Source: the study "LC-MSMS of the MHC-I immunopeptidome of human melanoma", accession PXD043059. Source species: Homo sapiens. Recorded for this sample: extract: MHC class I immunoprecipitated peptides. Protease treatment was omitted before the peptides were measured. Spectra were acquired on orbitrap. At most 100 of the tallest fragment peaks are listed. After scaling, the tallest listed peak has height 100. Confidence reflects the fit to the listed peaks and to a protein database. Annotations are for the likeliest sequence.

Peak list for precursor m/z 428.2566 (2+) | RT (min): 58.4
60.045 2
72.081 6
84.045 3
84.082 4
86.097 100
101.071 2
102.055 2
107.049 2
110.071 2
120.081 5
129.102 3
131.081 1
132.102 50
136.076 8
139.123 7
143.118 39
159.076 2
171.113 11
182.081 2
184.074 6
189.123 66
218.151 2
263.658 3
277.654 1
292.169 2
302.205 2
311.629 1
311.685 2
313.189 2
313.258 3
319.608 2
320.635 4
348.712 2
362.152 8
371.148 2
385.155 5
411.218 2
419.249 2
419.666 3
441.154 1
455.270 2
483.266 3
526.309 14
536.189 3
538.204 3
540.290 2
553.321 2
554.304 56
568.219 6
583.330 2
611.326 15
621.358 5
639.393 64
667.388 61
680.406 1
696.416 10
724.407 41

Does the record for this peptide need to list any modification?
No reportable modification.

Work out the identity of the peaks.
imm(L/I) 86.097
y1 132.102
y2-18 171.113
y2 189.123
b6^2+ 277.654
y3 302.205
precursor-18^2+ 419.249
a5 455.270
b5 483.266
a6 526.309
b6 554.304
a7 639.393
b7 667.388
a8 696.416
b8 724.407

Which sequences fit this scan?
  GPRTAALGL [firm]

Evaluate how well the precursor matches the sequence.
That is an error of +1.5 ppm, since the calculated m/z is 428.2560.

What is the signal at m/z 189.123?
m/z 189.123 represents y2, namely the last 2 residues (GL), charge 1+.